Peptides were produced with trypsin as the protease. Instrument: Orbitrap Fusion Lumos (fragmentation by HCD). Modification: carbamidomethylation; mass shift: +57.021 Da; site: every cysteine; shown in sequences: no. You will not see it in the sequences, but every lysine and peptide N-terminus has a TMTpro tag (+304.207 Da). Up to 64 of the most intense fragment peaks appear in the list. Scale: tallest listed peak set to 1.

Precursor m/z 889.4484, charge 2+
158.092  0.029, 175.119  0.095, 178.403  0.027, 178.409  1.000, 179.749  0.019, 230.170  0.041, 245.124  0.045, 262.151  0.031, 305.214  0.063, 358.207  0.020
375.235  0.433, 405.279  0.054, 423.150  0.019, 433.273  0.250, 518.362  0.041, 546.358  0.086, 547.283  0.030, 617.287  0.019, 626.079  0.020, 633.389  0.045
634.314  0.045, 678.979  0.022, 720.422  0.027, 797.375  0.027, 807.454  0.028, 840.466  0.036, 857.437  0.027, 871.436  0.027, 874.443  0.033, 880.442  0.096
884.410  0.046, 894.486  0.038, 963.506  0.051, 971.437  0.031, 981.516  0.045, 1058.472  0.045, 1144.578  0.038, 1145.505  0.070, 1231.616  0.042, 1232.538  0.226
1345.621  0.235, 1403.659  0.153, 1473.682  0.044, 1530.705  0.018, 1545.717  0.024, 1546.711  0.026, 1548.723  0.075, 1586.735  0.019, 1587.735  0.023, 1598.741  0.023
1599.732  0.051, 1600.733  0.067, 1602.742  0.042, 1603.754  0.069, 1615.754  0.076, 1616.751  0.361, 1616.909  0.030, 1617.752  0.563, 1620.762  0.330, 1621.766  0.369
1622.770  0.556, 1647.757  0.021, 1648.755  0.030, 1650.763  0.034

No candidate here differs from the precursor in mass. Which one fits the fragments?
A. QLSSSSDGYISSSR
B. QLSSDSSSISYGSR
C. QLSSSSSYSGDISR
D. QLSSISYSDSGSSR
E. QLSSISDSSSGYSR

C

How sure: 0.99
Ions assigned:
175.119,y1+ +R
262.151,y2+ +S
375.235,y3+ +I
547.283,y5+ +GD
634.314,y6+ +S
797.375,y7+ +Y
884.410,y8+ +S
971.437,y9+ +S
1058.472,y10+ +S
1145.505,y11+ +S
1232.538,y12+ +S
1345.621,y13+ +L
433.273,b1+ +Q
546.358,b2+ +L
633.389,b3+ +S
720.422,b4+ +S
807.454,b5+ +S
894.486,b6+ +S
981.516,b7+ +S
1144.578,b8+ +Y
1231.616,b9+ +S
1403.659,b11+ +GD
158.092,y1-NH3+
245.124,y2-NH3+
358.207,y3-NH3+
617.287,y6-NH3+
963.506,b7-H2O+
1586.735,b13-NH3+
405.279,a1+
518.362,a2+
880.442,precursor-H2O++
423.150,int YSGD
305.214,tag ion
1587.735,b13-NH3+ 13C